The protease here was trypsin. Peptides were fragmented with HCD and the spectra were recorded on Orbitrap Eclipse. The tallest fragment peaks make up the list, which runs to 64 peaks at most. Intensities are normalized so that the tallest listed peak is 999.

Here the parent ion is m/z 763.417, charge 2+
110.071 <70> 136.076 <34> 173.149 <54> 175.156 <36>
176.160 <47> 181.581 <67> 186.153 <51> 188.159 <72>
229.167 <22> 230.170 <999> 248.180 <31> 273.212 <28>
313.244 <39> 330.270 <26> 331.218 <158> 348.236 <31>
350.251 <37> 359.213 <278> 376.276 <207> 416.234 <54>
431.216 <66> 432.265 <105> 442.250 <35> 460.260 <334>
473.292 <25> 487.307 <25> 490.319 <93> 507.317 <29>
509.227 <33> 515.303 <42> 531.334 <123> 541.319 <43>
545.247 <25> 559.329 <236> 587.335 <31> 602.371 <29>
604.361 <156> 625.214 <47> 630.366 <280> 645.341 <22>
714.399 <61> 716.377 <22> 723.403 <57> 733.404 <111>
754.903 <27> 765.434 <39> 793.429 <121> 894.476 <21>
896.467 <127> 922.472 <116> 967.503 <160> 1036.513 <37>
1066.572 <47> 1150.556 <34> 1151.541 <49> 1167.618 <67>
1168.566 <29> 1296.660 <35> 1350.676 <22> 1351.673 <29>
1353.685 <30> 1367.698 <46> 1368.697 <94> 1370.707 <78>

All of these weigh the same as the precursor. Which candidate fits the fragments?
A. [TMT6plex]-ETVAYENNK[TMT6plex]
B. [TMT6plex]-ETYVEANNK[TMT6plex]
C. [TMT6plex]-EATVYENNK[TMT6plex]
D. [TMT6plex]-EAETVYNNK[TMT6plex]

Option A.

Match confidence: firm
Labelled peaks: cleaved tag 230.170 | b2 460.260 | b4 630.366 | b1 359.213 | b3 559.329 | y1 376.276 | y6 967.503 | a1 331.218 | y3 604.361 | y5 896.467 | a3 531.334 | b5 793.429 | b6 922.472 | y4 733.404 | a2 432.265 | y2 490.319 | y8 1167.618 | y7 1066.572 | b3-H2O 541.319 | a5 765.434 | b7 1036.513 | b2-H2O 442.250 | b8 1150.556 | imm Y 136.076 | y3-NH3 587.335 | a4 602.371 | prec-NH3^2+ 754.903 | y2-NH3 473.292 | y4-NH3 716.377 | a6 894.476